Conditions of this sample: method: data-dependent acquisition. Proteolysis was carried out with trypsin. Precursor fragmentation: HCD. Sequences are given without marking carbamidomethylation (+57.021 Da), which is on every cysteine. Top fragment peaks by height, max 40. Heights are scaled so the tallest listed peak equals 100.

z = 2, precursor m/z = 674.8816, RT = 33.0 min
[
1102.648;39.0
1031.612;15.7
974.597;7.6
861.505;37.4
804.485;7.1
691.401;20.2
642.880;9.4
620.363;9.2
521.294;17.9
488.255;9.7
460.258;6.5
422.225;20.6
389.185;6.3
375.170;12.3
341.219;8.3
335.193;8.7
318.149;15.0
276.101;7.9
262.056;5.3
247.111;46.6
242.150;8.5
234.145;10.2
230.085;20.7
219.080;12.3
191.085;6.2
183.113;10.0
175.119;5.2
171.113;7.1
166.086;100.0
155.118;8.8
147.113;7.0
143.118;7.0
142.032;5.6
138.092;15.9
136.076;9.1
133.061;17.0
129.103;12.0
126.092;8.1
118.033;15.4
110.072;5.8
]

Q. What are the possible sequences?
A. VM(+15.99)AGLGIAVVSTSK
ID confidence: very strong, 99%

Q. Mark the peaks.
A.
* 129.103 = y(1)-18
* 143.118 = internal GL-28
* 147.113 = y(1)
* 171.113 = internal GL
* 183.113 = b(2)-64
* 191.085 = internal M(+15.99)A-28
* 219.080 = internal M(+15.99)A
* 234.145 = y(2)
* 242.150 = internal AGL
* 247.111 = b(2)
* 276.101 = internal M(+15.99)AG
* 318.149 = b(3)
* 335.193 = y(3)
* 341.219 = internal GLGI
* 375.170 = b(4)
* 389.185 = internal M(+15.99)AGL
* 422.225 = y(4)
* 460.258 = a(5)
* 488.255 = b(5)
* 521.294 = y(5)
* 620.363 = y(6)
* 642.880 = parent-64^2
* 691.401 = y(7)
* 804.485 = y(8)
* 861.505 = y(9)
* 974.597 = y(10)
* 1031.612 = y(11)
* 1102.648 = y(12)

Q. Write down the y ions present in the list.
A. y1, y2, y3, y4, y5, y6, y7, y8, y9, y10, y11 and y12.

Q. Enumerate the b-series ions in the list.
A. b2, b3, b4 and b5.